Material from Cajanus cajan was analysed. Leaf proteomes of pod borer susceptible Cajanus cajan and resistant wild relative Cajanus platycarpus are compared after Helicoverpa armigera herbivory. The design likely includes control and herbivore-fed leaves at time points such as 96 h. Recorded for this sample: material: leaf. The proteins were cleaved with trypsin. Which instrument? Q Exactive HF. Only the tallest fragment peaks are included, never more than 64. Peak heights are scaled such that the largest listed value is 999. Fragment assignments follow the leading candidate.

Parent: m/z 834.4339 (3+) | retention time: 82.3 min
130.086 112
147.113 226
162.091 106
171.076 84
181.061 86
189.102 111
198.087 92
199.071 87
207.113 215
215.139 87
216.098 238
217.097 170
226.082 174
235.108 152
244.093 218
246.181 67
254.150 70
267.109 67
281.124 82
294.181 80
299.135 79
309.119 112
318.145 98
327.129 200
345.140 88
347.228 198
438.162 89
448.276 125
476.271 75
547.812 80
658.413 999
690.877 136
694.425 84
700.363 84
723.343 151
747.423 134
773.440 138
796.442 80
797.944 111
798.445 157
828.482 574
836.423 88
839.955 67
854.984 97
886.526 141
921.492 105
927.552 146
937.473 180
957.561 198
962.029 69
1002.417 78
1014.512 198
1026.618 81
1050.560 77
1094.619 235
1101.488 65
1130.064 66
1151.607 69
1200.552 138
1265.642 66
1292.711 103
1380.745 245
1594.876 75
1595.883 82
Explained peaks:
- 147.11: y1+
- 246.18: y2+
- 347.23: y3+
- 448.28: y4+
- 658.41: y6+
- 773.44: y7+
- 886.53: y8+
- 957.56: y9+
- 1094.62: y10+
- 547.81: y10++
- 1380.75: y13+
- 690.88: y13++
- 747.42: y14++
- 1594.88: y15+
- 797.94: y15++
- 962.03: y18++
- 235.11: b2+
- 130.09: y1-NH3+
- 217.10: b2-H2O+
- 318.15: b3-H2O+
- 207.11: a2+
- 198.09: TN-H2O internal
- 215.14: TL internal
- 216.10: TN internal
- 226.08: NE-H2O internal
- 244.09: NE internal
- 327.13: TNE-H2O internal
- 345.14: TNE internal
- 798.45: y15++ iso1
- 1595.88: y15+ iso1
Sequence: FSTNENTLTLGTQHALDPLTTVK (prob. 0.99)
Mods: none
Chemical formula: C109H177N29O38
Theoretical neutral mass: 2500.2809 Da
Mass error: -0.4 ppm
Cleavages seen: 14 of 22
From protein: Outer plastidial membrane protein porin (KK1_028397, A0A151S561)
Protein's organism: Cajanus cajan
Order not fixed by the main ion series: F1-S2, T3-E5, N6-L8, G11-Q13, P18-L19